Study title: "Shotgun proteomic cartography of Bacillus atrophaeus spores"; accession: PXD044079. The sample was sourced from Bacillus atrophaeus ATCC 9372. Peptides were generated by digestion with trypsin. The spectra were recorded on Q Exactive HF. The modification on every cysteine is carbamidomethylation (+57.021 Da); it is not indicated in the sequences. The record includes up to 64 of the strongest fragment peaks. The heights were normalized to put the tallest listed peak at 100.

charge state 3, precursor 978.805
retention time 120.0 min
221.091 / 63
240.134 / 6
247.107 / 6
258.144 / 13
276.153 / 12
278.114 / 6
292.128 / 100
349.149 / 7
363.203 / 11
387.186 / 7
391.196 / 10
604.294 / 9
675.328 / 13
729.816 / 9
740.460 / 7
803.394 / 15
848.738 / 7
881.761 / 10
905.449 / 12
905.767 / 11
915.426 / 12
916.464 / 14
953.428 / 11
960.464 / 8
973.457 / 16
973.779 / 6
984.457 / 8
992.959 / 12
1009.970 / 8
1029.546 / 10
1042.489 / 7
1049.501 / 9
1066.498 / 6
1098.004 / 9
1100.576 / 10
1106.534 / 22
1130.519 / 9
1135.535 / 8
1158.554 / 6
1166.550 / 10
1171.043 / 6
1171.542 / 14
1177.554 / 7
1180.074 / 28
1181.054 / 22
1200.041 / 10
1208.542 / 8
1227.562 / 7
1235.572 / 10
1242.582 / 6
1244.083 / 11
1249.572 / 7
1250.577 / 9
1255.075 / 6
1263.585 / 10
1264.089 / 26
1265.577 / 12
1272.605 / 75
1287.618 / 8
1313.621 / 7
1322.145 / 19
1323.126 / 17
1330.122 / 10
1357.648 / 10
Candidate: GYAVGQFNLNNLEFTQAILQAAQEEK plus a calcium ion in place of two protons (+37.947 Da), site not determined
Assignment confidence: 0.90
Species: Bacillus atrophaeus
Identified fragments:
* 221.09 = b2
* 258.14 = y2-H2O
* 276.15 = y2
* 292.13 = b3
* 363.20 = a4
* 387.19 = y3-H2O
* 391.20 = b4
* 604.29 = y5
* 675.33 = y6
* 803.39 = y7
* 881.76 = y23+++
* 916.46 = y8
* 984.46 = y17-NH3++
* 992.96 = y17++
* 1029.55 = y9
* 1049.50 = y18++
* 1098.00 = y19-NH3++
* 1100.58 = y10
* 1106.53 = y19++
* 1171.04 = y20-H2O++
* 1171.54 = y20-NH3++
* 1180.07 = y20++
* 1235.57 = y21-NH3++
* 1244.08 = y21++
* 1263.59 = y22-H2O++
* 1264.09 = y22-NH3++
* 1272.61 = y22++
* 1313.62 = y23-NH3++
* 1322.15 = y23++
* 1357.65 = y24++